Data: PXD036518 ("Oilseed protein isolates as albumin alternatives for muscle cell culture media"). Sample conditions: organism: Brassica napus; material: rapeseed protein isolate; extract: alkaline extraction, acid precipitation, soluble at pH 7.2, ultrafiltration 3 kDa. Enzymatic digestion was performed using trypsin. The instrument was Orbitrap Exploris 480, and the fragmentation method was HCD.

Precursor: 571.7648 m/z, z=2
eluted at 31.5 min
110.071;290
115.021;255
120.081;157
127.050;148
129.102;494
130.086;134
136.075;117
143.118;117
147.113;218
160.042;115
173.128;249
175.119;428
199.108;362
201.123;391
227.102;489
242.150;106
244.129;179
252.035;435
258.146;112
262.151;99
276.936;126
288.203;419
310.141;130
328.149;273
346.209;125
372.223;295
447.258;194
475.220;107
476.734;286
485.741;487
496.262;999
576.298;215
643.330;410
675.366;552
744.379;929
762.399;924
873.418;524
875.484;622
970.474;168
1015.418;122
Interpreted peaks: 175.119 -> y1 | 262.151 -> y2 | 496.262 -> y4 | 643.330 -> y5 | 744.379 -> y6 | 873.418 -> y7 | 970.474 -> y8 | 485.741 -> y8²⁺ | 476.734 -> y8-H2O²⁺ | 310.141 -> internal PET-H2O | 328.149 -> internal PET | 475.220 -> internal PETF | 110.071 -> immonium H | 120.081 -> immonium F
Rank 1: GDPETFPHSR
Confidence in the match: 99%
Modifications: none | Molecular formula: C49H71N15O17 | Calculated monoisotopic mass: 1141.5152 Da | Explained intensity: 41% | Cleavages seen: 7 of 9 | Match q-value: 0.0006 | Observed mass: 1141.515 Da | Order not shown by the fragments: G1-D2, P7-H8